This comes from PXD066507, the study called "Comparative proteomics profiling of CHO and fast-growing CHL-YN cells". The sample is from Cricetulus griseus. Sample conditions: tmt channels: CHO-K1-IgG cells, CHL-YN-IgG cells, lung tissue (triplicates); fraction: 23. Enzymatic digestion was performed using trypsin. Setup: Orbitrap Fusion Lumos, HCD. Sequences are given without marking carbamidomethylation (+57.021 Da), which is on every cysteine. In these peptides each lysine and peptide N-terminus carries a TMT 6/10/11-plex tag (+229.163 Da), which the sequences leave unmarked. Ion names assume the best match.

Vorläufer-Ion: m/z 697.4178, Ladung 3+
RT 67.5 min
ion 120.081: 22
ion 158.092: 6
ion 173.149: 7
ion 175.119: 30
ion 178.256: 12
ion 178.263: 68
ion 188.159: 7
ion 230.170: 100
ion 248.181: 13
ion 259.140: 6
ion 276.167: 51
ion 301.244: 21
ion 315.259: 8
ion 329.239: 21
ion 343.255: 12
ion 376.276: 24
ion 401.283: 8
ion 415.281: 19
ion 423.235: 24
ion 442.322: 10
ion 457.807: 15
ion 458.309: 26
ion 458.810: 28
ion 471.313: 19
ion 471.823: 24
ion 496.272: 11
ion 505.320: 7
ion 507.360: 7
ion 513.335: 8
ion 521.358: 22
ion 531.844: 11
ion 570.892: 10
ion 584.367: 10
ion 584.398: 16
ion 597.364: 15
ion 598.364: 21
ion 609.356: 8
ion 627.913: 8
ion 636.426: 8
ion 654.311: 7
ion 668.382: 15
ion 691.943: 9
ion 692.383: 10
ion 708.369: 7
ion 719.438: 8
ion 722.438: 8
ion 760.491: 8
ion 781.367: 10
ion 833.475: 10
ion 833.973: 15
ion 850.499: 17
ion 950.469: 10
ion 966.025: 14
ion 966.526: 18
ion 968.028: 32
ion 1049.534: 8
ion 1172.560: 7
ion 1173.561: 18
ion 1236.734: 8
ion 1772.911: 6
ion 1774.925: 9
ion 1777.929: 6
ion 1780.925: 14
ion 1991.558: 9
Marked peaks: y1 (175.12), y2 (276.17), y6 (708.37), y8 (950.47), y9 (1049.53), b1 (343.26), b3++ (415.28), b4++ (471.82), b5++ (521.36), b6++ (570.89), b7++ (627.91), b8++ (691.94), y1-NH3 (158.09), y2-NH3 (259.14), a1 (315.26), Imm-F (120.08), intact tag (230.17)
First choice: IKELVVNQLGFDTR, very high
Elemental formula: C89[13C]8H162N22[15N]2O26; Precursor error: +0.7 ppm; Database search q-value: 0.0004